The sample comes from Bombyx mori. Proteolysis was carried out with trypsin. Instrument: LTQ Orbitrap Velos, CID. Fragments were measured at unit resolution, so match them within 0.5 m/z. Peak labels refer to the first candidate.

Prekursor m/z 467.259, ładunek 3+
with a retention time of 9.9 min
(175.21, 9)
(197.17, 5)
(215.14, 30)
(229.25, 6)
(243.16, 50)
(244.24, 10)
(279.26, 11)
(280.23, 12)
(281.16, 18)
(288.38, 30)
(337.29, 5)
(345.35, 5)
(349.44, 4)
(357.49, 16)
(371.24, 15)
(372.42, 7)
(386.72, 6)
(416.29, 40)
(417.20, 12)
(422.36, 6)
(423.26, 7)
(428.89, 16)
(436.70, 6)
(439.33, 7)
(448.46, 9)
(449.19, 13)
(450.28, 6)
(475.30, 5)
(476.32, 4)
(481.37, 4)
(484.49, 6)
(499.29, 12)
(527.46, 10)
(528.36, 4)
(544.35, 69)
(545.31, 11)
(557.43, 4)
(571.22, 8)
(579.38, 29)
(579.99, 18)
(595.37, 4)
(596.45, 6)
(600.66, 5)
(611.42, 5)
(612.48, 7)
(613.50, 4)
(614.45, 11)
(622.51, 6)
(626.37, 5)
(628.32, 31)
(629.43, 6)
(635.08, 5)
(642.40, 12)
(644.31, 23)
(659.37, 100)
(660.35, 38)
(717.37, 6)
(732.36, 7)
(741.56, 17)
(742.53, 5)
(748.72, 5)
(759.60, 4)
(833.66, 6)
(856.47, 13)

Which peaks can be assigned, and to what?
y1 +R (175.21), y2 +L (288.38), y3 +Q (416.29), y4 +Q (544.35), y5 +D (659.37), y9++ (579.38), y10++ +E (644.31), b2 +LE (243.16), b4 +KQ (499.29), b5 +E (628.32), b6 +I (741.56), b7 +D (856.47), b7++ (428.89), b4-H2O (481.37), a2 (215.14), b3 or b6++ (371.24), y3 13C (417.20), y4 13C (545.31), b5 13C (629.43), y5 13C (660.35), b6 13C (742.53)

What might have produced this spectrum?
LEKQEIDQQLR
Est. probability: 0.99
Close rivals: none close

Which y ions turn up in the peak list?
y1, y2, y3, y4, y5, y9 and y10.